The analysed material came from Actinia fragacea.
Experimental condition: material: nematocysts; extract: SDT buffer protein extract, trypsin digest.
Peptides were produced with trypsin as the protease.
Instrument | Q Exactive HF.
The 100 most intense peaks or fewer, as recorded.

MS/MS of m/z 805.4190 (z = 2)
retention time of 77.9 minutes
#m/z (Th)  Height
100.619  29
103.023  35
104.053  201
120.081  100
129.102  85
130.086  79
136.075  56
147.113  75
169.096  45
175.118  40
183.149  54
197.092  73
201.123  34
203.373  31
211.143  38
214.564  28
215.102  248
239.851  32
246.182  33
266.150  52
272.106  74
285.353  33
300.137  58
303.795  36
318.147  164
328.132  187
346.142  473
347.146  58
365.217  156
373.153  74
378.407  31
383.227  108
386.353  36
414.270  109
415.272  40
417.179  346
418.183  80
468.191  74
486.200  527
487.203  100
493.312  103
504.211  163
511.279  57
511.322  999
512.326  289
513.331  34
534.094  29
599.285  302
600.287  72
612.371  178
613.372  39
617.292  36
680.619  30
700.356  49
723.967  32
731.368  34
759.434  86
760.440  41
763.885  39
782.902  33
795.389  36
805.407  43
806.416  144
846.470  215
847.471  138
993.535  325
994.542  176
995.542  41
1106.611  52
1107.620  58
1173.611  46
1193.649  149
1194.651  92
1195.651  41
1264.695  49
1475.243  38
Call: [Acetyl]-ATMASLFSFTPPAVK
ID confidence: 99%
Modifications: acetylation on the N-terminus | Chemical formula: C75H116N16O21S | Mass error: +0.8 ppm | Intensity explained: 81% | Backbone bonds with an ion: 12 of 14 | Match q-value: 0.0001 | Measured neutral mass: 1608.823 Da | Order taken from the database: A1-T2, P12-A13
Peak annotations: 511.32: y5 | 486.20: b5-H2O | 346.14: b3 | 417.18: b4 | 993.54: y9 | 599.29: b6-H2O | 512.33: y5 isotope | 215.10: b2 | 846.47: y8 | 104.05: M immonium | 328.13: b3-H2O | 612.37: y6 | 994.54: y9 isotope | 318.15: a3 | 504.21: b5 | 365.22: int PPAV | 1193.65: y11 | 847.47: y8 isotope | 414.27: y4 | 120.08: F immonium | 487.20: b5-H2O isotope | 1194.65: y11 isotope | 759.43: y7 | 129.10: y1-H2O | 418.18: b4 isotope | 130.09: y1-NH3 | 147.11: y1 | 197.09: b2-H2O | 600.29: b6-H2O isotope | 1107.62: y10 isotope | 347.15: b3 isotope | 266.15: int PPA | 1106.61: y10 | 1264.70: y12 | 169.10: int PA | 995.54: y9 2nd isotope | 1195.65: y11 2nd isotope | 760.44: y7 isotope | 415.27: y4 isotope | 613.37: y6 isotope | 617.29: b6 | 513.33: y5 2nd isotope | 201.12: int SL | 246.18: y2